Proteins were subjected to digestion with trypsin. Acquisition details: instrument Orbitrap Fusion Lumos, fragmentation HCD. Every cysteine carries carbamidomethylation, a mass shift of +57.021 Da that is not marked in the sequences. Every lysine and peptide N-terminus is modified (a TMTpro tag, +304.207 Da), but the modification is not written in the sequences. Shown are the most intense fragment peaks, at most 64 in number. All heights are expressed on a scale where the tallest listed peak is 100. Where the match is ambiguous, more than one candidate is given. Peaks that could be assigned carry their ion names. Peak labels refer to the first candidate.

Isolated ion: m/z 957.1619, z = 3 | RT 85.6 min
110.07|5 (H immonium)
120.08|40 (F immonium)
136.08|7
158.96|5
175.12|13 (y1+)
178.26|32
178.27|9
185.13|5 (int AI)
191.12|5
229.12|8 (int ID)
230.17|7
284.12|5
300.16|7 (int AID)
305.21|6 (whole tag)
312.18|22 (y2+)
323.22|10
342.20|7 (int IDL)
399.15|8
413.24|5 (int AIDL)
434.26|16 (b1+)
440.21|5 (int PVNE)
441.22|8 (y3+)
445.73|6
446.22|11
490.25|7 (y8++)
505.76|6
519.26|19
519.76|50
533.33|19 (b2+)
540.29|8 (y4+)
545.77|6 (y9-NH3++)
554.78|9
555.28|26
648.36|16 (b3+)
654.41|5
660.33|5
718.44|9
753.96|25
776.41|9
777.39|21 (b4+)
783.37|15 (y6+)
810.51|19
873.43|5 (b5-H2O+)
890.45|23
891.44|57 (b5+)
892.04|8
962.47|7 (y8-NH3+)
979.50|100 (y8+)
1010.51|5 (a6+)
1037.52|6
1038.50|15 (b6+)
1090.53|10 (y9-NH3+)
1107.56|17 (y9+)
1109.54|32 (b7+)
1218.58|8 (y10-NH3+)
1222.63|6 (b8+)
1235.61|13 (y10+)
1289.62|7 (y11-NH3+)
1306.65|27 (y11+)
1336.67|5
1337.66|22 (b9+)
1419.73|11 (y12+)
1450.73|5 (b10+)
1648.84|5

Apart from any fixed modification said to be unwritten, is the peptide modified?
Yes, it has deamidation on N3.

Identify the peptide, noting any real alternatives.
#1 EVN(deam)ENFAIDLIAQQPVNEVEHR [98%]

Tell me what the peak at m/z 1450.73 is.
m/z 1450.73 is due to b10+, that is, the first 10 residues (EVNENFAIDL), charge 1+.

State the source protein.
NADH dehydrogenase [ubiquinone] iron-sulfur protein 6, mitochondrial (Ndufs6, P52503), residues 54 to 75.

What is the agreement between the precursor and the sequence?
From the calculated m/z, 957.1599, an error of +2.1 ppm follows.

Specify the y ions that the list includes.
y1, y2, y3, y4, y6, y8, y9, y10, y11 and y12.